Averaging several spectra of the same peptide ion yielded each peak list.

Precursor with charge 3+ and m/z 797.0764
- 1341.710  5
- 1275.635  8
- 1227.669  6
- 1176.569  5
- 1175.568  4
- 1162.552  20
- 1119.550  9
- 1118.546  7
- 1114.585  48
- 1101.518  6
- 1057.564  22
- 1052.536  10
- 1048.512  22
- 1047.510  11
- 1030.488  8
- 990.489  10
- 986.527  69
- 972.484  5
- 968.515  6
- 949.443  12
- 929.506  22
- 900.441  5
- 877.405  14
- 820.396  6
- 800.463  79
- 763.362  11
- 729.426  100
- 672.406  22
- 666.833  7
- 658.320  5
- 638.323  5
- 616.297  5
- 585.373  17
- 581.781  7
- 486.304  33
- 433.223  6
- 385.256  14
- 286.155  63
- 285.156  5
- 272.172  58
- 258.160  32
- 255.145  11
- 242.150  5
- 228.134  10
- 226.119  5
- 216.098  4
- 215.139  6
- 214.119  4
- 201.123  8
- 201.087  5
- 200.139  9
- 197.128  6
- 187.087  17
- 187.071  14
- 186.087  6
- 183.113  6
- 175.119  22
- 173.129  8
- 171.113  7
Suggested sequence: VWFGDKSEVNLGAGEAGSVTIPR, confident
Intensity explained: 87% | From protein: D-alanyl-D-alanine carboxypeptidase DacC (dacC, P08506) | Residues: 302-324
Fragment assignments: 171.113 LG internal, 173.129 VT-CO internal, 175.119 y1, 183.113 VT-H2O internal, 186.087 GAG internal, 187.071 GE internal, 197.128 TI-H2O internal, 200.139 NL-CO internal, 201.087 EA internal, 201.123 VT internal, 214.119 VN internal, 215.139 TI internal, 216.098 AGS internal, 228.134 NL internal, 242.150 LGA internal, 255.145 y2-NH3, 258.160 a2, 272.172 y2, 285.156 NLG internal, 286.155 b2, 385.256 y3, 433.223 b3, 486.304 y4, 581.781 b10(2+), 585.373 y5, 638.323 b11(2+), 658.320 b12-NH3(2+), 666.833 b12(2+), 672.406 y6, 729.426 y7, 800.463 y8, 820.396 b7, 929.506 y9, 949.443 b8, 968.515 y10-H2O, 986.527 y10, 1048.512 b9, 1052.536 y21(2+), 1057.564 y11, 1114.585 y12, 1162.552 b10, 1227.669 y13, 1275.635 b11, 1341.710 y14

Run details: Source organism: Escherichia coli. Note that fragmentation was by HCD.